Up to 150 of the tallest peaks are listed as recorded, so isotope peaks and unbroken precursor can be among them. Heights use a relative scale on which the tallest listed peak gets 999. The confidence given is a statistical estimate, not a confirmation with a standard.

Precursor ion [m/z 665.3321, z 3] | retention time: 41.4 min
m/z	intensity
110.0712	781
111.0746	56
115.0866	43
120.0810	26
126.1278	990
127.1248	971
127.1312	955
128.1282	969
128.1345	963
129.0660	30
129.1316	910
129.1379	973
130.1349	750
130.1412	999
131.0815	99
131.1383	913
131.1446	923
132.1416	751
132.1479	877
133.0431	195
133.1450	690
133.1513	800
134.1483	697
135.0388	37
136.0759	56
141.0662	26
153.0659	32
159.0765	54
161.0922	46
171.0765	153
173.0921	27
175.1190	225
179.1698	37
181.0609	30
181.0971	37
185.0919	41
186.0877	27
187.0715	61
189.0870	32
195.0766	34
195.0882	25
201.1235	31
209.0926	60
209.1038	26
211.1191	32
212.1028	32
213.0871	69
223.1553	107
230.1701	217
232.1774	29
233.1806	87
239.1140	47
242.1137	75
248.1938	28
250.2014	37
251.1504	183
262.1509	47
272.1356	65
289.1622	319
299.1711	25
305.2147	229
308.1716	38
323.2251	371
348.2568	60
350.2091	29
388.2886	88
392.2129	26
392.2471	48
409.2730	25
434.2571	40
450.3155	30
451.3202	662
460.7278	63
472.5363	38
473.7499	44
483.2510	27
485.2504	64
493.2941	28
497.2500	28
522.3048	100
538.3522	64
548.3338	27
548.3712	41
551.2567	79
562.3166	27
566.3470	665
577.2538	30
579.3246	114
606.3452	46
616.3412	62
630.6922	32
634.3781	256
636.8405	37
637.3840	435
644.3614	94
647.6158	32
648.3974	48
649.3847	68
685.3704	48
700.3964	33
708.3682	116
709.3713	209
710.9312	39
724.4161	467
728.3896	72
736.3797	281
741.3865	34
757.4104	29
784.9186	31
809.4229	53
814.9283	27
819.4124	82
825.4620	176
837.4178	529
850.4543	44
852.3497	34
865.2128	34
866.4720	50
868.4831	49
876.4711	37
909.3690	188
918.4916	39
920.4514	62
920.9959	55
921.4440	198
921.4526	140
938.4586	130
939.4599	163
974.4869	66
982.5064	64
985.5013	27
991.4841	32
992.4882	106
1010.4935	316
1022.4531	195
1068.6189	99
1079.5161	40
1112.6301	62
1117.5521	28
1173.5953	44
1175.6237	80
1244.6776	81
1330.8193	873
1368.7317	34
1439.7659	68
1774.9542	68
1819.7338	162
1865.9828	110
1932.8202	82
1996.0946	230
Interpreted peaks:
immonium H: 110.0712
immonium H+i: 111.0746
tag reporter: 126.1278
tag reporter: 127.1248
tag reporter: 127.1312
tag reporter: 128.1282
tag reporter: 128.1345
tag reporter: 129.1316
tag reporter: 129.1379
tag reporter: 130.1349
tag reporter: 130.1412
tag reporter: 131.1383
tag reporter: 131.1446
tag reporter: 132.1416
tag reporter: 132.1479
immonium C(cam): 133.0431
tag reporter: 133.1450
tag reporter: 133.1513
tag reporter: 134.1483
a2: 223.1553
b2: 251.1504
intact tag: 305.2147
b3: 308.1716
y1: 451.3202
b9-H2O^2: 460.7278
b5: 522.3048
y2-H2O: 548.3338
y2: 566.3470
b6: 579.3246
y3: 637.3840
b7: 708.3682
y4: 724.4161
y5: 825.4620
b8: 837.4178
b9-H2O: 920.4514
b9: 938.4586
y6: 985.5013
b10-H2O: 991.4841
Rank 1: HLGTLGEETAC(+57.02)TSADK(+304.21), probability 99%
Modified residues: carbamidomethylation on C11 and a TMTpro tag on K16; Formula: C76[13C]7H137N21[15N]2O31S; Theoretical neutral mass: 1992.9747 Da; Mass error: -0.1 ppm; Matched intensity: 68%; Protein's organism: Rattus norvegicus; Neutral mass: 1992.974 Da

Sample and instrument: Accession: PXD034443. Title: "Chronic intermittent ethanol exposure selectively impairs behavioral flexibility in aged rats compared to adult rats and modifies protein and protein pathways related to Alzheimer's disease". The sample comes from Rattus norvegicus. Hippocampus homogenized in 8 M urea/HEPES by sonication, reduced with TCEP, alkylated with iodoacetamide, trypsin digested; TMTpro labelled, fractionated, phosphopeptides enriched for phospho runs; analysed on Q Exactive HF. Protease for the digest: trypsin. Spectra were acquired on Q Exactive HF.